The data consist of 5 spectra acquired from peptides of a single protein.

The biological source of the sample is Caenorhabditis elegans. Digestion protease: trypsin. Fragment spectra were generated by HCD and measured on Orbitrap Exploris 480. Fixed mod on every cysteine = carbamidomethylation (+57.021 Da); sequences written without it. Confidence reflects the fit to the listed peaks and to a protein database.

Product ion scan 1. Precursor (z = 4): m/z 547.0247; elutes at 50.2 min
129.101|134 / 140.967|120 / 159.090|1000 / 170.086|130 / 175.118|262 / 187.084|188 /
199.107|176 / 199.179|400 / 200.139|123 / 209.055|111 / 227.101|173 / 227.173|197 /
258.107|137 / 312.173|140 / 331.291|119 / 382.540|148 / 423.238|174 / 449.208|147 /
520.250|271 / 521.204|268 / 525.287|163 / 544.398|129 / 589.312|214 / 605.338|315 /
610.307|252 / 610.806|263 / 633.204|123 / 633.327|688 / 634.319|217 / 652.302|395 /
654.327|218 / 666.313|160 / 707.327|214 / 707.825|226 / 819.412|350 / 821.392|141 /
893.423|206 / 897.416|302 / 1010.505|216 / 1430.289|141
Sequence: RDFTLWEQVLNEENVHR (0.99)
Peak assignments: [(159.090, "immonium W"), (175.118, "y1"), (258.107, "int. EQ"), (312.173, "y2"), (449.208, "y7^2"), (520.250, "b4"), (525.287, "y4"), (605.338, "a5"), (610.307, "y10-18^2"), (610.806, "y10-17^2"), (633.327, "b5"), (654.327, "y5"), (819.412, "b6"), (897.416, "y7"), (1010.505, "y8")]

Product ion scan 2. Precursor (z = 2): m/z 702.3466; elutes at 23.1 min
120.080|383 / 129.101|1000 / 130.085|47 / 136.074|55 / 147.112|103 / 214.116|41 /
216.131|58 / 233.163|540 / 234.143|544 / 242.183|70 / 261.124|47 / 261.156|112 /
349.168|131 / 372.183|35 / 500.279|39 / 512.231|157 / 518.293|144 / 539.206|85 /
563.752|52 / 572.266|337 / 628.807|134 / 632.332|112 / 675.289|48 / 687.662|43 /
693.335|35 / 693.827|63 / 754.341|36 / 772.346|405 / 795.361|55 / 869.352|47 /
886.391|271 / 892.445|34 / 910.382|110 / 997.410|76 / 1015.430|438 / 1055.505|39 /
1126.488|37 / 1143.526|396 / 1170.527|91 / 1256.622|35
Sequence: FLKENPYYDSK (0.99)
Peak assignments: [(120.080, "immonium F"), (129.101, "y1-18"), (130.085, "y1-17"), (136.074, "immonium Y"), (147.112, "y1"), (216.131, "y2-18"), (233.163, "a2"), (234.143, "y2"), (242.183, "int. LK"), (261.124, "int. PY"), (261.156, "b2"), (349.168, "y3"), (372.183, "int. KEN"), (500.279, "b4-18"), (512.231, "y4"), (518.293, "b4"), (539.206, "int. PYYD"), (563.752, "y9-17^2"), (572.266, "y9^2"), (628.807, "y10^2"), (632.332, "b5"), (675.289, "y5"), (693.335, "parent-18^2"), (693.827, "parent-17^2"), (754.341, "y6-18"), (772.346, "y6"), (869.352, "y7-17"), (886.391, "y7"), (892.445, "b7"), (997.410, "y8-18"), (1015.430, "y8"), (1055.505, "b8"), (1126.488, "y9-17"), (1143.526, "y9"), (1170.527, "b9"), (1256.622, "y10")]

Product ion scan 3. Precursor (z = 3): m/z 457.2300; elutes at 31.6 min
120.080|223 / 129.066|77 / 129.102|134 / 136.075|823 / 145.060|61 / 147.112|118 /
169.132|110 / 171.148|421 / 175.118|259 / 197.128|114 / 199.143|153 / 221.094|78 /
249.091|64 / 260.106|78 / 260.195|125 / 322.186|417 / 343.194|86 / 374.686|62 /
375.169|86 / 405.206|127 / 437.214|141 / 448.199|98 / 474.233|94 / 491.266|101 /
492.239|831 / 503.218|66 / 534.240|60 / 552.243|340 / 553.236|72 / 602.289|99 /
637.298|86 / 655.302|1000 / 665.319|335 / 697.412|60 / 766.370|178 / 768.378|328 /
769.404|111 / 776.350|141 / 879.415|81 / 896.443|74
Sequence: VVGSMQLYSTER (0.99)
Peak assignments: [(136.075, "immonium Y"), (145.060, "int. GS"), (171.148, "a2"), (175.118, "y1"), (199.143, "b2"), (260.106, "int. MQ"), (343.194, "b4"), (375.169, "int. VGSM"), (405.206, "y3"), (474.233, "b5"), (492.239, "y4"), (602.289, "b6"), (637.298, "y5-18"), (655.302, "y5"), (768.378, "y6"), (879.415, "y7-17"), (896.443, "y7")]

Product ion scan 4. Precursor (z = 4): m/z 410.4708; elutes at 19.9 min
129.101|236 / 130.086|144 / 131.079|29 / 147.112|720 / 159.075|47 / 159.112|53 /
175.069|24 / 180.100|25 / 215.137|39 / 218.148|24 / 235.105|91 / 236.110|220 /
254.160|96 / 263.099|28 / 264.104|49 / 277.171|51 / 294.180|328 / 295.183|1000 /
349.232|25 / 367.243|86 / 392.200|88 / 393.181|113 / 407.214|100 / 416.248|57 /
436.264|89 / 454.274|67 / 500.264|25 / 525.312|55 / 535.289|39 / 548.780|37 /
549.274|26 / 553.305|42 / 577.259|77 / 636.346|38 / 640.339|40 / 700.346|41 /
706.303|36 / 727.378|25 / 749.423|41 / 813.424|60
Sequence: RPISADSVIM(+15.99)HPTAK (0.99)
Peak assignments: [(129.101, "y1-18"), (130.086, "y1-17"), (131.079, "int. SA-28"), (147.112, "y1"), (159.075, "int. SA"), (218.148, "y2"), (254.160, "b2"), (349.232, "b3-18"), (367.243, "b3"), (407.214, "y7^2"), (416.248, "y4"), (436.264, "b4-18"), (454.274, "b4"), (500.264, "y9^2"), (525.312, "b5"), (553.305, "y5"), (636.346, "y6-64"), (640.339, "b6"), (700.346, "y6"), (749.423, "y7-64"), (813.424, "y7")]

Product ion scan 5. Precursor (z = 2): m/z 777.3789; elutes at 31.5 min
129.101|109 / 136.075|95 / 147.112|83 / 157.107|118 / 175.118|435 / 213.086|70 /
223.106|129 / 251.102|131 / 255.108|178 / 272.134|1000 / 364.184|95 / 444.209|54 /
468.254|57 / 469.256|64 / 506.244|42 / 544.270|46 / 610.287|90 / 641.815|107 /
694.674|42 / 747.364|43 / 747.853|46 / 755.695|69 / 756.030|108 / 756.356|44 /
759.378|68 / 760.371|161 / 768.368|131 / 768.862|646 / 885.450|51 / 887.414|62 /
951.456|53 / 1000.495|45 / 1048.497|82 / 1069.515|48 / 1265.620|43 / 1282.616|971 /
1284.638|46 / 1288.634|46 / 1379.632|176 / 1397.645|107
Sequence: RDPHYAFLSYER (0.99)
Peak assignments: [(136.075, "immonium Y"), (157.107, "y1-18"), (175.118, "y1"), (213.086, "int. DP"), (223.106, "int. SY-28"), (251.102, "int. SY"), (255.108, "b2-17"), (272.134, "b2"), (364.184, "int. LSY"), (444.209, "b7^2"), (506.244, "b4"), (544.270, "b9^2"), (641.815, "y10^2"), (768.368, "parent-18^2"), (768.862, "parent-17^2"), (885.450, "y7"), (887.414, "b7"), (1000.495, "b8"), (1048.497, "y8"), (1069.515, "b9-18"), (1282.616, "y10"), (1379.632, "b11"), (1397.645, "y11")]

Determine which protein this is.
Probable clathrin heavy chain 1 (chc-1, P34574).